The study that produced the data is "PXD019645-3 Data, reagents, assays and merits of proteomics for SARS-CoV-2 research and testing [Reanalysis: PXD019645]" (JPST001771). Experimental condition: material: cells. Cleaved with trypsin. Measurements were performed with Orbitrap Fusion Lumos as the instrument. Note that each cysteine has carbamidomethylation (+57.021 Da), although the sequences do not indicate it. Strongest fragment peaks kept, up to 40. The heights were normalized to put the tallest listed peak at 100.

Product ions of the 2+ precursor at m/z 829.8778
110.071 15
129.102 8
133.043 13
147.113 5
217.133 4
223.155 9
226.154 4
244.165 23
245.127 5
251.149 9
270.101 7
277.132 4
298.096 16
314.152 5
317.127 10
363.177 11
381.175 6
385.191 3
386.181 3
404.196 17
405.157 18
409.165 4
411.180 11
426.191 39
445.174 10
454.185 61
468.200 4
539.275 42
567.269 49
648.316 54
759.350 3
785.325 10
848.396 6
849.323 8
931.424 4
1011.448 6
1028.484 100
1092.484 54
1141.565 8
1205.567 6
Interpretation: GVCHIPM[+15.9949]AEPFCPK (prob. 99%)
Molecular formula: C72H111N19O20S3 | Calculated monoisotopic mass: 1657.7415 Da | Bond coverage: 8 of 13 | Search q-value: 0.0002 | Measured neutral mass: 1657.741 Da | Stretches of unproven order: G1-C3, P6-M7, A8-E9, P10-F11
Fragment annotation: y1 147.113 | y2 244.165 | y3 404.196 | y5 648.316 | y7 848.396 | y9 1092.484 | y10 1205.567 | b3 317.127 | b4 454.185 | b5 567.269 | y2-H2O 226.154 | y6-H2O 759.350 | y9-CH4SO 1028.484 | y10-CH4SO 1141.565 | a2 129.102 | a4 426.191 | a5 539.275 | int PF-CO 217.133 | int HI-CO 223.155 | int PF 245.127 | int HI 251.149 | int CH-CO 270.101 | int CH 298.096 | int PFC 405.157 | int CHI 411.180 | int PM[+15.9949]AE 445.174 | H immonium 110.071 | C(cam) immonium 133.043